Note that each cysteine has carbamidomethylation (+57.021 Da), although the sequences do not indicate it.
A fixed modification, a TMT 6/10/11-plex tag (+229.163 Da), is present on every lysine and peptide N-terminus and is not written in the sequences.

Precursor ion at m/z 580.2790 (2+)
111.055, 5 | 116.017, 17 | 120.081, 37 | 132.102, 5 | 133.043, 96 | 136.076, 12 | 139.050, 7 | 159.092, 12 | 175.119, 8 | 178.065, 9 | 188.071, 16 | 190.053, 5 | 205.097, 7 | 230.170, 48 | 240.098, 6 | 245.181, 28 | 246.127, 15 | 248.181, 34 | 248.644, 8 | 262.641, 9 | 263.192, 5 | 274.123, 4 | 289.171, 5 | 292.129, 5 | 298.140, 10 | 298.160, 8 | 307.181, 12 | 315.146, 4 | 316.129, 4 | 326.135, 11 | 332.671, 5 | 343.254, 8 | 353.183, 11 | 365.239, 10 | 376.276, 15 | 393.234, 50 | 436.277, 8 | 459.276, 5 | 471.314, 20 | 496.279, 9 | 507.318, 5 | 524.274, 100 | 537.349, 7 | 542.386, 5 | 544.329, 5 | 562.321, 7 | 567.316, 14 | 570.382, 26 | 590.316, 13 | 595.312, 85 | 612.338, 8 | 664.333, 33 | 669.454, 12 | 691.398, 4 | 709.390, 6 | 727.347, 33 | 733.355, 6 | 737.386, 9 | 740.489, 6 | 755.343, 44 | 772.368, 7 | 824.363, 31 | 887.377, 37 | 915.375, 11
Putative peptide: YMACCLL 0.98
Mods: only the fixed ones
Calculated monoisotopic mass: 1158.5438 Da
Peptide ends: one end was not made by the enzyme
Stretches of unproven order: none
What each peak is:
111.055, 5 (none) | 116.017, 17 (none) | 120.081, 37 (none) | 132.102, 5 (y1+) | 133.043, 96 (immonium C(cam)) | 136.076, 12 (immonium Y) | 139.050, 7 (none) | 159.092, 12 (none) | 175.119, 8 (none) | 178.065, 9 (none) | 188.071, 16 (none) | 190.053, 5 (none) | 205.097, 7 (none) | 230.170, 48 (intact tag) | 240.098, 6 (none) | 245.181, 28 (none) | 246.127, 15 (none) | 248.181, 34 (none) | 248.644, 8 (none) | 262.641, 9 (none) | 263.192, 5 (none) | 274.123, 4 (none) | 289.171, 5 (none) | 292.129, 5 (none) | 298.140, 10 (none) | 298.160, 8 (none) | 307.181, 12 (none) | 315.146, 4 (none) | 316.129, 4 (none) | 326.135, 11 (none) | 332.671, 5 (none) | 343.254, 8 (none) | 353.183, 11 (none) | 365.239, 10 (a1+) | 376.276, 15 (none) | 393.234, 50 (b1+) | 436.277, 8 (none) | 459.276, 5 (none) | 471.314, 20 (none) | 496.279, 9 (a2+) | 507.318, 5 (none) | 524.274, 100 (b2+) | 537.349, 7 (none) | 542.386, 5 (none) | 544.329, 5 (none) | 562.321, 7 (none) | 567.316, 14 (a3+) | 570.382, 26 (none) | 590.316, 13 (none) | 595.312, 85 (b3+) | 612.338, 8 (none) | 664.333, 33 (none) | 669.454, 12 (none) | 691.398, 4 (none) | 709.390, 6 (none) | 727.347, 33 (a4+) | 733.355, 6 (none) | 737.386, 9 (none) | 740.489, 6 (none) | 755.343, 44 (b4+) | 772.368, 7 (none) | 824.363, 31 (none) | 887.377, 37 (a5+) | 915.375, 11 (b5+)

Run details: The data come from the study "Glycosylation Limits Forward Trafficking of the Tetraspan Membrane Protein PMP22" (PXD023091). The analysed material came from Homo sapiens. Peptides were generated by digestion with trypsin. Spectra were acquired by HCD fragmentation.